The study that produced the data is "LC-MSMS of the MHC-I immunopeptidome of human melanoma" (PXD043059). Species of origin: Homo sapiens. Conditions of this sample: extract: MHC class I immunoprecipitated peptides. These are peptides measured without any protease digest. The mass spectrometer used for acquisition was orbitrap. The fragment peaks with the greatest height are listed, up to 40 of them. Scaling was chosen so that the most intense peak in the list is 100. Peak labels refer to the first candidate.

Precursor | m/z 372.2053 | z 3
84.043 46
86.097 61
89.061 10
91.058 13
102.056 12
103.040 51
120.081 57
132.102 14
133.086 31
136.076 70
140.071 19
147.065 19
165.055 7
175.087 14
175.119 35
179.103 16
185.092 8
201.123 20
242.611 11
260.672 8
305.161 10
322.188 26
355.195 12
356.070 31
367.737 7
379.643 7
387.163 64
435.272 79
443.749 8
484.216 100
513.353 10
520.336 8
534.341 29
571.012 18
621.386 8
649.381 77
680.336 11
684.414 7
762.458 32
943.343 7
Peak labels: b4 = 484.216, y3 = 435.272, b3 = 387.163, imm(L/I) = 86.097, imm(F) = 120.081, y1 = 175.119, y4 = 534.341, y2 = 322.188, b6 = 680.336, b4++ = 242.611, y2-NH3 = 305.161
Leading candidate: DRDPPVLFR
ID confidence: almost certain
Modified residues: none | Calculated monoisotopic mass: 1113.5931 Da | Intensity explained: 45% | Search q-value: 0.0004 | Protein: Zinc finger protein 688 (ZNF688, P0C7X2) | Organism: Homo sapiens | Measured neutral mass: 1113.594 Da